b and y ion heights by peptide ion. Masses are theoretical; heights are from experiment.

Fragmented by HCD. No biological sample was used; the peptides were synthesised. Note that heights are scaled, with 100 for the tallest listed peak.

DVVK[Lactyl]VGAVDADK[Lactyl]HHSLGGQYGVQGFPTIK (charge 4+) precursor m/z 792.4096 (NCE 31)
peak 147.113 / 18 y1
peak 215.103 / 100 b2
peak 229.652 / 3 y4(2+)
peak 260.197 / 7 y2
peak 303.186 / 1 y5(2+)
peak 314.171 / 35 b3
peak 335.692 / 1 b6(2+)
peak 361.245 / 7 y3
peak 371.211 / 5 b7(2+)
peak 395.727 / 12 y7(2+)
peak 445.261 / 3 y8(2+)
peak 458.297 / 84 y4
peak 473.771 / 1 y9(2+)
peak 514.287 / 49 b4
peak 555.303 / 5 y10(2+)
peak 568.285 / 1 b15(3+)
peak 605.366 / 10 y5
peak 605.979 / 5 b16(3+)
peak 609.316 / 4 y17(3+)
peak 613.356 / 13 b5
peak 662.387 / 80 y6
peak 670.377 / 2 b6
peak 686.680 / 1 b19(3+)
peak 714.364 / 2 y19(3+)
peak 738.043 / 1 y20(3+)
peak 741.414 / 6 b7
peak 776.385 / 2 y21(3+)
peak 790.446 / 55 y7
peak 793.064 / 1 b22(3+)
peak 809.408 / 10 y22(3+)
peak 835.750 / 3 b23(3+)
peak 840.483 / 3 b8
peak 844.941 / 1 y16(2+)
peak 852.094 / 8 y24(3+)
peak 854.758 / 1 b24(3+)
peak 885.117 / 11 y25(3+)
peak 889.514 / 11 y8
peak 908.465 / 3 b16(2+)
peak 913.471 / 1 y17(2+)
peak 936.976 / 1 b17(2+)
peak 946.536 / 36 y9
peak 951.823 / 6 y26(3+)
peak 965.487 / 2 b18(2+)
peak 984.845 / 4 y27(3+)
peak 1013.529 / 10 y18(2+)
peak 1029.516 / 9 b19(2+)
peak 1071.042 / 3 y19(2+)
peak 1106.561 / 5 y20(2+)
peak 1109.599 / 10 y10
peak 1111.048 / 2 b20(2+)
peak 1139.559 / 16 b21(2+)
peak 1141.573 / 1 b11
peak 1164.074 / 14 y21(2+)
peak 1189.093 / 10 b22(2+)
peak 1213.609 / 12 y22(2+)
peak 1249.127 / 4 y23(2+)
peak 1253.122 / 1 b23(2+)
peak 1277.638 / 19 y24(2+)
peak 1281.633 / 1 b24(2+)
peak 1294.679 / 4 y12
peak 1327.172 / 7 y25(2+)
peak 1351.700 / 1 y13
peak 1355.167 / 1 b25(2+)
peak 1464.785 / 1 y14
peak 1551.817 / 2 y15

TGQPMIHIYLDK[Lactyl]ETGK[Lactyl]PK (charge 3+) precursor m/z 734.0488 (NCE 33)
peak 147.113 / 35 y1
peak 159.076 / 40 b2
peak 244.166 / 100 y2
peak 251.155 / 26 y4(2+)
peak 287.135 / 31 b3
peak 383.189 / 5 b7(2+)
peak 444.282 / 14 y3
peak 466.258 / 5 y7(2+)
peak 501.303 / 21 y4
peak 602.351 / 48 y5
peak 731.393 / 37 y6
peak 735.376 / 13 b12(2+)
peak 765.371 / 11 b7
peak 786.917 / 22 y12(2+)
peak 843.459 / 11 y13(2+)
peak 878.455 / 10 b8
peak 931.509 / 26 y7
peak 957.506 / 56 y15(2+)
peak 1041.519 / 8 b9
peak 1046.536 / 42 y8
peak 1159.620 / 29 y9
peak 1269.630 / 7 b11
peak 1322.684 / 64 y10
peak 1435.768 / 28 y11
peak 1572.827 / 18 y12

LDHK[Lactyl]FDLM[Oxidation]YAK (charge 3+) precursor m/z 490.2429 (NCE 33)
peak 147.113 / 82 y1
peak 218.150 / 76 y2
peak 229.118 / 15 b2
peak 283.650 / 11 b4(2+)
peak 321.170 / 11 y5(2+)
peak 366.177 / 64 b3
peak 381.213 / 92 y3
peak 414.698 / 47 b6(2+)
peak 471.240 / 7 b7(2+)
peak 528.249 / 92 y4
peak 566.293 / 64 b4
peak 620.805 / 10 y9(2+)
peak 641.333 / 45 y5
peak 678.319 / 12 y10(2+)
peak 713.362 / 36 b5
peak 756.360 / 33 y6
peak 828.389 / 100 b6
peak 903.428 / 20 y7
peak 941.473 / 29 b7
peak 1088.508 / 6 b8
peak 1103.544 / 17 y8

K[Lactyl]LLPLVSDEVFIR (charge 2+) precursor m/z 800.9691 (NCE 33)
peak 175.119 / 20 y1
peak 288.203 / 6 y2
peak 314.207 / 47 b2
peak 427.292 / 34 b3
peak 435.271 / 3 y3
peak 534.340 / 4 y4
peak 587.827 / 8 y10(2+)
peak 663.382 / 9 y5
peak 778.409 / 4 y6
peak 865.441 / 21 y7
peak 964.510 / 18 y8
peak 1077.594 / 9 y9
peak 1174.647 / 100 y10
peak 1287.731 / 20 y11

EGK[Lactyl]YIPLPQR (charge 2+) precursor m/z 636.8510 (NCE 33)
peak 175.119 / 7 y1
peak 303.178 / 1 y2
peak 305.687 / 1 y5(2+)
peak 387.187 / 29 b3
peak 400.230 / 16 y3
peak 437.239 / 1 b7(2+)
peak 513.314 / 2 y4
peak 550.251 / 5 b4
peak 610.367 / 100 y5
peak 663.335 / 1 b5
peak 723.451 / 18 y6
peak 886.515 / 29 y7
peak 1086.631 / 1 y8
peak 1143.652 / 1 y9

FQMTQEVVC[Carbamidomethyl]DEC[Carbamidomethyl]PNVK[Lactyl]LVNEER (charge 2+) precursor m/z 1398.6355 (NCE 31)
peak 175.119 / 27 y1
peak 276.134 / 70 b2
peak 304.162 / 27 y2
peak 407.175 / 30 b3
peak 433.204 / 32 y3
peak 508.222 / 15 b4
peak 547.247 / 99 y4
peak 636.281 / 20 b5
peak 646.315 / 96 y5
peak 759.400 / 76 y6
peak 765.324 / 18 b6
peak 864.392 / 4 b7
peak 959.516 / 91 y7
peak 963.460 / 23 b8
peak 1058.584 / 17 y8
peak 1172.627 / 8 y9
peak 1269.680 / 100 y10
peak 1429.710 / 3 y11
peak 2031.947 / 6 y16

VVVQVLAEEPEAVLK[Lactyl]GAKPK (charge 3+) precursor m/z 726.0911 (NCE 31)
peak 147.113 / 97 y1
peak 199.144 / 100 b2
peak 244.166 / 53 y2
peak 298.213 / 18 b3
peak 372.261 / 7 y3
peak 407.263 / 11 y7(2+)
peak 426.271 / 19 b4
peak 500.319 / 28 y5
peak 525.340 / 13 b5
peak 605.364 / 45 y11(2+)
peak 669.885 / 9 y12(2+)
peak 700.435 / 12 y6
peak 709.461 / 6 b7
peak 769.925 / 28 y14(2+)
peak 813.519 / 12 y7
peak 826.467 / 72 y15(2+)
peak 867.488 / 8 b16(2+)
peak 876.001 / 22 y16(2+)
peak 912.588 / 5 y8
peak 940.030 / 3 y17(2+)
peak 983.625 / 7 y9
peak 989.565 / 16 y18(2+)
peak 1209.720 / 46 y11
peak 1338.763 / 19 y12
peak 1467.805 / 4 y13
peak 1651.927 / 2 y15